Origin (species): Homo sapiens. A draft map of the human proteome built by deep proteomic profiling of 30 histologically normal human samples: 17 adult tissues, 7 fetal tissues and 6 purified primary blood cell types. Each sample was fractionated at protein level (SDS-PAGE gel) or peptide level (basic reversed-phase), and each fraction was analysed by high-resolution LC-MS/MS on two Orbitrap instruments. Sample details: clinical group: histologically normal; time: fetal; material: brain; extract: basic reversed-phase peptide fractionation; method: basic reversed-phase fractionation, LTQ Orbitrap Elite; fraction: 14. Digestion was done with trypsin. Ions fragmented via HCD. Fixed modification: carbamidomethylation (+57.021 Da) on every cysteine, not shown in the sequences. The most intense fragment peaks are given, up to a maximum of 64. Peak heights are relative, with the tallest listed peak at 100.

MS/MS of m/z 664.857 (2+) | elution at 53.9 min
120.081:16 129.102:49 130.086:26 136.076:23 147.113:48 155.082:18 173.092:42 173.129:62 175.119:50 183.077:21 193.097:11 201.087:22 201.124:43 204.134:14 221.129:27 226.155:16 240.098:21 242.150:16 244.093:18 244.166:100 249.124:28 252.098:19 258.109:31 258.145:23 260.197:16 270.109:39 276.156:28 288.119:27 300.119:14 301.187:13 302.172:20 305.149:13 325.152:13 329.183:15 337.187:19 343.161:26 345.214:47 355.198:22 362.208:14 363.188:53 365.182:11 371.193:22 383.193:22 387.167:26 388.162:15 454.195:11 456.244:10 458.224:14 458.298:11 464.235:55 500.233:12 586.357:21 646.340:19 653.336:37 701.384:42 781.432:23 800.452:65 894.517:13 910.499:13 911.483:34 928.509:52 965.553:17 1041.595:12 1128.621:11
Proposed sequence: EASLQVDQLTPK
Probability correct: 0.99
Other possibilities: nothing close
Formula: C57H97N15O21; Calculated mass: 1327.6983 Da; Cleavages seen: 10 of 11; Protein: Contactin-associated protein-like 4 (CNTNAP4, Q9C0A0); Taxon: Homo sapiens; Order taken from the database: E1-A2
Explained peaks:
y1-H2O: 129.102
y1-NH3: 130.086
y1: 147.113
a2: 173.092
b2-H2O: 183.077
b2: 201.087
y2-H2O: 226.155
y2: 244.166
b3-H2O: 270.109
b3: 288.119
int SLQ: 329.183
int QVD: 343.161
y3: 345.214
b4-H2O: 383.193
y8-NH3^2+: 456.244
int DQLT: 458.224
y4: 458.298
y5: 586.357
y6: 701.384
y7: 800.452
y8-H2O: 910.499
y8-NH3: 911.483
y8: 928.509
y9: 1041.595
y10: 1128.621